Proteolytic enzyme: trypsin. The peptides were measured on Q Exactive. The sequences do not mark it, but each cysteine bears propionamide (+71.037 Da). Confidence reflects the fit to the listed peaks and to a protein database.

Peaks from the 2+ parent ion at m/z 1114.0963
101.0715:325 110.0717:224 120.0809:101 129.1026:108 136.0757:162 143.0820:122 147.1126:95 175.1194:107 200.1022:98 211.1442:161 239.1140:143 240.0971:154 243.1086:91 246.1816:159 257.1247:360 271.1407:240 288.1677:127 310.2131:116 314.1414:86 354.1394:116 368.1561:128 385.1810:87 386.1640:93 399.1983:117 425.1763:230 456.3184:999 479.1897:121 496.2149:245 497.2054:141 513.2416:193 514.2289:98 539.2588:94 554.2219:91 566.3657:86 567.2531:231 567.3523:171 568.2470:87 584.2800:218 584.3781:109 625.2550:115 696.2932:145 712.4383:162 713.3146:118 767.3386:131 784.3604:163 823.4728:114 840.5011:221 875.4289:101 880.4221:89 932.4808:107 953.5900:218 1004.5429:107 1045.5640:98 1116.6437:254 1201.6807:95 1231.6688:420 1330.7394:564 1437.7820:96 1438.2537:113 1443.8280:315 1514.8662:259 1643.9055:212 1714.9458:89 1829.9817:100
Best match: AAQQNAEAIVDYLQQQPLVK
Posterior probability: 99%
Other candidates: none found
Modified residues: none; Calculated monoisotopic mass: 2226.1644 Da; Intensity explained: 71%; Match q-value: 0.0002; Precursor neutral mass: 2226.178 Da
Explained peaks:
| m/z | ion |
|---|---|
| 101.0715 | Q immonium |
| 129.1026 | y1-H2O |
| 136.0757 | Y immonium |
| 143.0820 | b2 |
| 147.1126 | y1 |
| 200.1022 | internal AQ |
| 211.1442 | internal PL |
| 243.1086 | internal QN |
| 246.1816 | y2 |
| 257.1247 | internal QQ |
| 271.1407 | b3 |
| 310.2131 | internal PLV |
| 385.1810 | internal QQQ |
| 399.1983 | b4 |
| 456.3184 | y4 |
| 496.2149 | b5-NH3 |
| 513.2416 | b5 |
| 567.2531 | b6-NH3 |
| 567.3523 | y5-NH3 |
| 584.2800 | b6 |
| 584.3781 | y5 |
| 696.2932 | b7-NH3 |
| 712.4383 | y6 |
| 713.3146 | b7 |
| 767.3386 | b8-NH3 |
| 784.3604 | b8 |
| 823.4728 | y7-NH3 |
| 840.5011 | y7 |
| 880.4221 | b9-NH3 |
| 953.5900 | y8 |
| 1116.6437 | y9 |
| 1231.6688 | y10 |
| 1330.7394 | y11 |
| 1443.8280 | y12 |
| 1514.8662 | y13 |
| 1643.9055 | y14 |
| 1714.9458 | y15 |